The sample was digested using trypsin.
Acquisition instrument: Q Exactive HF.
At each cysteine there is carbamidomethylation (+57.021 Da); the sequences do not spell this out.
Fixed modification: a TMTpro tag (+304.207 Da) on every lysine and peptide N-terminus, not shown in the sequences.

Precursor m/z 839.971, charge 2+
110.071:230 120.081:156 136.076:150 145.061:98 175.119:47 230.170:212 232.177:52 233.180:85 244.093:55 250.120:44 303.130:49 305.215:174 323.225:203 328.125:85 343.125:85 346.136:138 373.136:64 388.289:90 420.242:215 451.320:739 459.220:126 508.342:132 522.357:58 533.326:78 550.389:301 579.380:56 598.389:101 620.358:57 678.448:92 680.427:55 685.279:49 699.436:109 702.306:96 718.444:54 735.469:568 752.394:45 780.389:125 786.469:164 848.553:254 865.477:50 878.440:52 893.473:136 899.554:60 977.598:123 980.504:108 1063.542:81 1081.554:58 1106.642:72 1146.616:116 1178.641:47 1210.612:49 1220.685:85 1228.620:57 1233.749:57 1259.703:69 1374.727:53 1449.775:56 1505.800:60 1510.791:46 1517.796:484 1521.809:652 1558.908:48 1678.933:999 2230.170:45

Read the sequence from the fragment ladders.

The uncharged mass of the precursor at m/z 839.971 (2+) is 1677.927 Da.

Starting from water plus a proton (19.018), the y series reads from the C-terminus:
y1 451.320: +432.302 = K(+304.21)
y2 598.389: +147.069 = F
y3 699.436: +101.047 = T
y4 786.469: +87.033 = S
y5 899.554: +113.085 = L/I
y7 1146.616: +247.062 = a gap that could be C(+57.02) + S
y8 1259.703: +113.087 = L/I
Between the last y ion and the whole peptide (MH+): 419.23 = D with the terminal +304.21

The b series goes from the N-terminus, and its starting value is a proton (1.007):
b1 420.242: +419.235 = D with the terminal +304.21
b2 533.326: +113.084 = L/I
b3 620.358: +87.032 = S
b4 780.389: +160.031 = C(+57.02)
b5 893.473: +113.084 = L/I
b6 980.504: +87.031 = S
b7 1081.554: +101.050 = T
b8 1228.620: +147.066 = F
Subtracting water and the last b ion from MH+: 432.30 = K(+304.21)

Peptide matched to the spectrum: DISCLSTFK, computed mass 1677.926 Da. The ladders do not distinguish L from I.

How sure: 99%
Assigned peaks: 451.32 [y1]; 598.39 [y2]; 699.44 [y3]; 786.47 [y4]; 899.55 [y5]; 1146.62 [y7]; 1259.70 [y8]; 420.24 [b1]; 533.33 [b2]; 620.36 [b3]; 780.39 [b4]; 893.47 [b5]; 980.50 [b6]; 1081.55 [b7]; 1228.62 [b8]; 1063.54 [b7-18]; 1210.61 [b8-18]; 752.39 [a4]; 865.48 [a5]; 1678.93 [p]; 120.08 [imm. F]; 305.22 [intact tag]